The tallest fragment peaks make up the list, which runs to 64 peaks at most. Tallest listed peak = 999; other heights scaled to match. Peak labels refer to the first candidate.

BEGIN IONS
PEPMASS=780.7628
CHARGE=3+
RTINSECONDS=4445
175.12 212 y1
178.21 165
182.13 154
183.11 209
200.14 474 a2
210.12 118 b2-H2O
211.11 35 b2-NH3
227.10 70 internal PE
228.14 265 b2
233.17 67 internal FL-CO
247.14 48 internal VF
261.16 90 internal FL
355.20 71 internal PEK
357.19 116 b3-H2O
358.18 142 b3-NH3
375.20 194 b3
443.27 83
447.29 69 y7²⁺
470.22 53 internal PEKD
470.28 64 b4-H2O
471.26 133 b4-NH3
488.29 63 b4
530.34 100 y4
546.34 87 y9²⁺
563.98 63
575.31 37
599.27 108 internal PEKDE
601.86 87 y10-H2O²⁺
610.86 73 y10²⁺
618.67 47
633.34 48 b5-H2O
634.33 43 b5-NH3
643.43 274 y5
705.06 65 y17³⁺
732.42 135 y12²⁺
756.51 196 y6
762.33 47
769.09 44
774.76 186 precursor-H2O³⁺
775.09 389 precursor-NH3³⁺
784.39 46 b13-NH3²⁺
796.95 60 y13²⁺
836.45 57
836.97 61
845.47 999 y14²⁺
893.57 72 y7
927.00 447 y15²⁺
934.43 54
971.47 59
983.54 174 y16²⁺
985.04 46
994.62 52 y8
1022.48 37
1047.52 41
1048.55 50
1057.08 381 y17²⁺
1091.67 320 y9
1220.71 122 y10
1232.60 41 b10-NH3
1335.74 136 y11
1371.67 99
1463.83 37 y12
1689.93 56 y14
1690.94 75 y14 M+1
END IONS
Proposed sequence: QVFLYPEKDEPTHILNIKR, 99%
PTMs: none
Formula: C108H170N28O30
Intensity explained: 84%
Bond coverage: 15 of 18
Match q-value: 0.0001
Observed mass: 2339.267 Da
Stretches of unproven order: Q1-V2, N16-K18

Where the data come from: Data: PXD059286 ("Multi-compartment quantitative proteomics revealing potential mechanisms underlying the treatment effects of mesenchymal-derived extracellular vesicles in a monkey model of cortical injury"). The sample is from Macaca mulatta. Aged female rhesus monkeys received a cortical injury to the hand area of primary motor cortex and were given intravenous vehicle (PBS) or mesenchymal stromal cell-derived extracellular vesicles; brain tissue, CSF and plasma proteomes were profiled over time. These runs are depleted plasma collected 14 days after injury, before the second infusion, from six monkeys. The sample: material: depleted plasma; health: cortical injury of primary motor cortex; time: 14 days after injury (before second infusion). Proteins were subjected to digestion with trypsin. Precursors were fragmented using HCD; instrument: Orbitrap Fusion Lumos.